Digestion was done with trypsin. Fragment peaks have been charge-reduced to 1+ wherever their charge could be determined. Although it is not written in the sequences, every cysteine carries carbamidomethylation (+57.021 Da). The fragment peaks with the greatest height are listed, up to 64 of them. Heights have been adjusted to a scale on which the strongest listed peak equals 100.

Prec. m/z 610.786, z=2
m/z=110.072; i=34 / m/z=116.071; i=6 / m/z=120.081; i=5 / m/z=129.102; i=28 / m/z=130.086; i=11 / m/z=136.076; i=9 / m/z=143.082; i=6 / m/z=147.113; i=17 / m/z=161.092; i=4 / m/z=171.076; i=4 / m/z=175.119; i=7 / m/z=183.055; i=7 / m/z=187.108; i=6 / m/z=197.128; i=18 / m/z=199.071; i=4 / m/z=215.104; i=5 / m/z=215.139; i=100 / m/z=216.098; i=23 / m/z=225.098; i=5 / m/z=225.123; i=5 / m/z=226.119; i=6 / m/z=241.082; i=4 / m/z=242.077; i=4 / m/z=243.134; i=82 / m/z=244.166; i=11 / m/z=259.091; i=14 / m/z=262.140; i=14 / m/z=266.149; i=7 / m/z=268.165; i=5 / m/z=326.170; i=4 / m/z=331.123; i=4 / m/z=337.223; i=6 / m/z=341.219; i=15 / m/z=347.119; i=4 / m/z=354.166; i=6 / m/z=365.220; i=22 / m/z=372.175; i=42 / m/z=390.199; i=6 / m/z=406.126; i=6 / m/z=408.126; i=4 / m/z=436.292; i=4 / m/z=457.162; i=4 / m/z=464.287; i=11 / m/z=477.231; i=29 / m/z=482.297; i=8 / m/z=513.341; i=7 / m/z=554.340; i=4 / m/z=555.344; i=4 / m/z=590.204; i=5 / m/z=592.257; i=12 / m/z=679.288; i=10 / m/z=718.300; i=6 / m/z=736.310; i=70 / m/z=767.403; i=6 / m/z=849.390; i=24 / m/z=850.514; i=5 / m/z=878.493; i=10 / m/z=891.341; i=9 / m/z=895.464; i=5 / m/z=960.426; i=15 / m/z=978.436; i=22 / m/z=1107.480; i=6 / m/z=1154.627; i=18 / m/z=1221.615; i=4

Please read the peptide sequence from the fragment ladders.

Precursor at m/z 610.786 and 2+, hence neutral mass 1219.557 Da.

y series, read from the C-terminus, starting from water plus a proton (19.018):
y1 147.113: +128.095 = K
y2 262.140: +115.027 = D
y3 390.199: +128.059 = Q
y4 477.231: +87.032 = S
y5 592.257: +115.026 = D
y6 679.288: +87.031 = S
y7 736.310: +57.022 = G
y8 849.390: +113.080 = L/I
y9 978.436: +129.046 = E
y10 1107.480: +129.044 = E
Going from the last y ion to the whole peptide (MH+): 113.08 = L/I

b ladder, read from the N-terminal end, beginning with a proton (1.007):
b2 243.134: +242.127 = tentatively E + L/I, or K + N, order unknown
b3 372.175: +129.041 = E

The matching sequence is LEEIGSDSQDK, which has a calculated mass of 1219.557 Da. The masses do not tell L from I, so that choice is not read from the ladders.

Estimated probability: 99%
Fragment matches: y1 at 147.113; y2 at 262.140; y3 at 390.199; y4 at 477.231; y5 at 592.257; y6 at 679.288; y7 at 736.310; y8 at 849.390; y9 at 978.436; y10 at 1107.480; b2 at 243.134; b3 at 372.175; y1-H2O at 129.102; y1-NH3 at 130.086; y7-H2O at 718.300; y9-H2O at 960.426; b2-H2O at 225.123; b3-H2O at 354.166; a2 at 215.139; internal SQ at 216.098; internal EE-H2O at 241.082; internal EE at 259.091; internal DSQ at 331.123; internal GSDS at 347.119